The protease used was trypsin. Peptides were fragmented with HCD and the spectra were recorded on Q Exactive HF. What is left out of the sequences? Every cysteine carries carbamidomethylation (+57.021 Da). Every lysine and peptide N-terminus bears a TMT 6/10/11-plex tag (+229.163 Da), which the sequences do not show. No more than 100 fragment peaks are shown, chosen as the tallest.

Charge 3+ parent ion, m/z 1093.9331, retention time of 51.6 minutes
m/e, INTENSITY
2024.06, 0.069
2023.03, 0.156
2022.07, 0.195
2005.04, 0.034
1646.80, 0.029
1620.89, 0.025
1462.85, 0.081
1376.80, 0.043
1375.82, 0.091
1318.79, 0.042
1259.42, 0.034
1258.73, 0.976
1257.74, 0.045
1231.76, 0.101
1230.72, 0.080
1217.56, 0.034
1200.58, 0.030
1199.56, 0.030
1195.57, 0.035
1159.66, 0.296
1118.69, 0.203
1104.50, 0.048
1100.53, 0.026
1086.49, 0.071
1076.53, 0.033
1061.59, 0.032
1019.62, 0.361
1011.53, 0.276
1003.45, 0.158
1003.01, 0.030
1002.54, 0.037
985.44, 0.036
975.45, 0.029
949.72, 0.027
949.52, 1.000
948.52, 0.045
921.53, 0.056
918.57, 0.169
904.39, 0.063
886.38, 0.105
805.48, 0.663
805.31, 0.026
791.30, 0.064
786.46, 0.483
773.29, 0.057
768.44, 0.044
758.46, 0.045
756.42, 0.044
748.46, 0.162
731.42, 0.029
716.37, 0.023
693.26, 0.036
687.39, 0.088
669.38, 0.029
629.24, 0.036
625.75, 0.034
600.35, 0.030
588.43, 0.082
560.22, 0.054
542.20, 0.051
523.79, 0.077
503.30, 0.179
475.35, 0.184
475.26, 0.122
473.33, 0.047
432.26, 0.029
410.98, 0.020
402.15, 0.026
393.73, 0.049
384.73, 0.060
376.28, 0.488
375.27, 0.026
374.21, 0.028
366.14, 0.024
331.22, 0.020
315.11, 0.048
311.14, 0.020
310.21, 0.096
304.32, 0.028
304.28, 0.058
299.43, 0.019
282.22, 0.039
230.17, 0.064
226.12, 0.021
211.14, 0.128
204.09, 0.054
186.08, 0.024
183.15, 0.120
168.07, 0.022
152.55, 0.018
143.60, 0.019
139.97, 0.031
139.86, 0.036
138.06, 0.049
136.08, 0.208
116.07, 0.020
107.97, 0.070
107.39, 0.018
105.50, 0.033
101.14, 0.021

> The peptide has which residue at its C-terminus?
K, that is, lysine.

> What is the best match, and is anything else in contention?
TTAPSVYPLVPGCSGTSGSLVTLGCLVK
Estimated probability: 0.99

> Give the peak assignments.
Y immonium (136.08), PL-CO internal (183.15), PL internal (211.14), tag ion (230.17), PLV internal (310.21), PGC internal (315.11), b1 (331.22), YPL internal (374.21), y1 (376.28), PGCS internal (402.15), b2 (432.26), y2 (475.35), b3 (503.30), PGCSGT internal (560.22), y3 (588.43), b4 (600.35), b5-H2O (669.38), b5 (687.39), y4 (748.46), a6 (758.46), b6-H2O (768.44), b6 (786.46), y5 (805.48), y6 (918.57), b7 (949.52), y18-H2O 2+ (1002.54), y18-NH3 2+ (1003.01), y18 2+ (1011.53), y7 (1019.62), y8 (1118.69), b9 (1159.66), y9 (1231.76), b10 (1258.73), y10 (1318.79), y11 (1375.82), y12 (1462.85), y18-NH3 (2005.04), y18 (2022.07)

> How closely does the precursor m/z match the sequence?
Error in ppm: +3.5 (calculated m/z 1093.9293).

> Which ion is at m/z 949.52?
Peak at m/z 949.52, assigned b7: the first 7 residues (TTAPSVY), charge 1+.

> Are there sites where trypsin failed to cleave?
Zero.

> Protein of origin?
Ig gamma-2C chain C region (P20762), residues 3 to 30.